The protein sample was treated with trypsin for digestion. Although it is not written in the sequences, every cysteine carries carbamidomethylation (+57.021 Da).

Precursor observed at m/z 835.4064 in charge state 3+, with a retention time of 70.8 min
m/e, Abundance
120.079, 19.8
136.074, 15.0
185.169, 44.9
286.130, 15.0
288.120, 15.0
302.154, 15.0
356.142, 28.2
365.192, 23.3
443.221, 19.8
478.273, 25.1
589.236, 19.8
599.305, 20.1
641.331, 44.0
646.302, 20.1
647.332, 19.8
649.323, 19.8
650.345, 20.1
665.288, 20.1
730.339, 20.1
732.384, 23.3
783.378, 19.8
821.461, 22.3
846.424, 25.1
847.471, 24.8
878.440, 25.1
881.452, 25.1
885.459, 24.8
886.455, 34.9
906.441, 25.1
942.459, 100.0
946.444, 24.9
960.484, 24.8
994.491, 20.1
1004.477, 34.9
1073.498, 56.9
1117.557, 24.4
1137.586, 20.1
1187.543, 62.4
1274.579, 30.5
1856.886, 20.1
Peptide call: IVEYGSPEELLSNMGPFYLM[Oxidation]AK, very strong, 99%
Elemental formula: C114H174N24O35S2
Calculated monoisotopic mass: 2503.2015 Da
Error: -1.6 ppm
Share of listed intensity explained: 56%
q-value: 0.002
Measured neutral mass: 2503.197 Da
Peak labels:
mz,ion
942.459,y8+
1187.543,y10+
1073.498,y9+
185.169,a2+
641.331,y5+
1004.477,b9+
1274.579,y11+
356.142,int. PEE
478.273,y4+
885.459,y7+
1117.557,b10+
365.192,y3+
821.461,y7-CH4SO+
120.079,imm. F
443.221,y7++
649.323,b6+
136.074,imm. Y
302.154,int. GPF